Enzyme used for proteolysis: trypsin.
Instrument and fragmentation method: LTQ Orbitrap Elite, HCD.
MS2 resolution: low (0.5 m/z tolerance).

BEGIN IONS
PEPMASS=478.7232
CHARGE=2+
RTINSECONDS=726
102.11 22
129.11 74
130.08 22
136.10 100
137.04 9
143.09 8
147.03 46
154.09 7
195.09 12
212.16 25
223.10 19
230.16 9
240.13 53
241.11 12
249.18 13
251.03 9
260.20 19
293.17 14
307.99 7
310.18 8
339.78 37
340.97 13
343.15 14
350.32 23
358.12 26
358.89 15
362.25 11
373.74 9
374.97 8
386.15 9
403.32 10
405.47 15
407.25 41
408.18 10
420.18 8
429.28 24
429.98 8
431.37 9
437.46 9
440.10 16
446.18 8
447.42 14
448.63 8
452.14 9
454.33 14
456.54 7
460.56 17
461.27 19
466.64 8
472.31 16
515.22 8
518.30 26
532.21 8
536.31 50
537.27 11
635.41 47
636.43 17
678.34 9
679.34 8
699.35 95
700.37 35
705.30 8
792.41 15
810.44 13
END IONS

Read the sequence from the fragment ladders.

At charge 2+, a precursor m/z of 478.7232 gives a neutral mass of 955.432 Da.

Starting from water plus a proton (19.018), the y series reads from the C-terminus:
y1 147.03: +128.01 = K/Q
y2 260.20: +113.17 = L/I
y3 407.25: +147.05 = possibly F, or M(+15.99)
y4 536.31: +129.06 = E
y5 699.35: +163.04 = Y
Gap between the last y ion and the whole peptide (MH+): 257.09 = a gap consistent with A + W, or E + K/Q, or R + T

From these steps alone: {257.09}YE{147.05}L(K/Q). I and L are not distinguished.

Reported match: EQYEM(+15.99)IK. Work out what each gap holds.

- EQ: calculated 257.101, observed 257.09
- M(+15.99): calculated 147.035, observed 147.05
The whole peptide comes to 955.432 Da, against 955.432 measured.

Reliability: confident, 99%
Matched peaks:
- 147.03: y1
- 260.20: y2
- 407.25: y3
- 536.31: y4
- 699.35: y5
- 350.32: y5^2
- 810.44: b6
- 129.11: y1-H2O
- 518.30: y4-H2O
- 240.13: b2-H2O
- 532.21: b4-H2O
- 792.41: b6-H2O
- 102.11: a1
- 230.16: a2
- 136.10: immonium Y
- 408.18: y3 isotope
- 537.27: y4 isotope
- 700.37: y5 isotope